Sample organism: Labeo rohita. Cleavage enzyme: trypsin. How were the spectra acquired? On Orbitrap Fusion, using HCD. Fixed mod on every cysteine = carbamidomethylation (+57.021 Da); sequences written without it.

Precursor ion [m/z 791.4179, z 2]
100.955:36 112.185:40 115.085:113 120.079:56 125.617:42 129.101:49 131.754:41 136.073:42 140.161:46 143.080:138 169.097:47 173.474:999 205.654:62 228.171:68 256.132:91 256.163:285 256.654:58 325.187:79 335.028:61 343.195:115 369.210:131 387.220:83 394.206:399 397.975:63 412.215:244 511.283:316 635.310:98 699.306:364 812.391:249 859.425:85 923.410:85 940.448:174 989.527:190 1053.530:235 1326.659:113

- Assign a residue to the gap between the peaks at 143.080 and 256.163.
  The spacing comes out at 113.083. That corresponds to leucine or isoleucine (L/I), residue mass 113.084.

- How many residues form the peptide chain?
  Length: 14 residues.

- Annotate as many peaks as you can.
  699.306 [y6+] | 812.391 [y7+ +L] | 940.448 [y8+ +Q] | 1053.530 [y9+ +L] | 1326.659 [y12+ +SSV] | 143.080 [b1+ +(carb)-V] | 256.163 [b2+ +I] | 343.195 [b3+ +S] | 129.101 [y1-H2O+] | 635.310 [y6-CH4SO+] | 989.527 [y9-CH4SO+] | 325.187 [b3-H2O+] | 412.215 [b4-H2O+] | 511.283 [b5-H2O+] | 115.085 [a1+] | 228.171 [a2+] | 387.220 [internal ISSV] | 120.079 [imm F]

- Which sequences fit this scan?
  (carb)-VISSVLQLGNM(ox)SFK 0.90